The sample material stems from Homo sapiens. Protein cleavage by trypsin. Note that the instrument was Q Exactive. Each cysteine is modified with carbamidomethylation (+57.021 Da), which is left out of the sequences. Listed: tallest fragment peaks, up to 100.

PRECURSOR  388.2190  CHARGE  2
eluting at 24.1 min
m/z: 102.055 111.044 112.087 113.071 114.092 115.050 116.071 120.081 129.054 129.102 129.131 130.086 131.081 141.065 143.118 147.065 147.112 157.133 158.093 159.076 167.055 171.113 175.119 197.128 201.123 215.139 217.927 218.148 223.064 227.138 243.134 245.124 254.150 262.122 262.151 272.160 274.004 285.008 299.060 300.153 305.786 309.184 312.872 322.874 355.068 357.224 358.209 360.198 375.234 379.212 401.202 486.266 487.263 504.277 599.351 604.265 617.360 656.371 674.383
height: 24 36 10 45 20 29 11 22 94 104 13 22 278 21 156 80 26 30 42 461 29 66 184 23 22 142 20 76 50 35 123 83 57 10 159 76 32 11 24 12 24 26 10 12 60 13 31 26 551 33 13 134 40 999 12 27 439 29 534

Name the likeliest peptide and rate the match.
* TGLELSR - 0.99

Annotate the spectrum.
{"175.119": "y1+", "262.151": "y2+", "375.234": "y3+", "504.277": "y4+", "617.360": "y5+", "309.184": "y5++", "674.383": "y6+", "159.076": "b2+", "272.160": "b3+", "401.202": "b4+", "158.093": "y1-NH3+", "245.124": "y2-NH3+", "357.224": "y3-H2O+", "358.209": "y3-NH3+", "486.266": "y4-H2O+", "599.351": "y5-H2O+", "656.371": "y6-H2O+", "141.065": "b2-H2O+", "254.150": "b3-H2O+", "131.081": "a2+", "379.212": "parent-H2O++", "143.118": "int GL-CO", "171.113": "int GL", "201.123": "int LS", "215.139": "int LE-CO", "243.134": "int LE", "300.153": "int GLE", "102.055": "imm E", "112.087": "imm R-NH3"}

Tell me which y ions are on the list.
y1, y2, y3, y4, y5 and y6.

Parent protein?
Phospholipid transfer protein (PLTP, P55058), residues 127 to 133.

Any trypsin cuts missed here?
Zero missed sites.

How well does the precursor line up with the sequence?
Theoretical m/z 388.2191; mass error -0.2 ppm.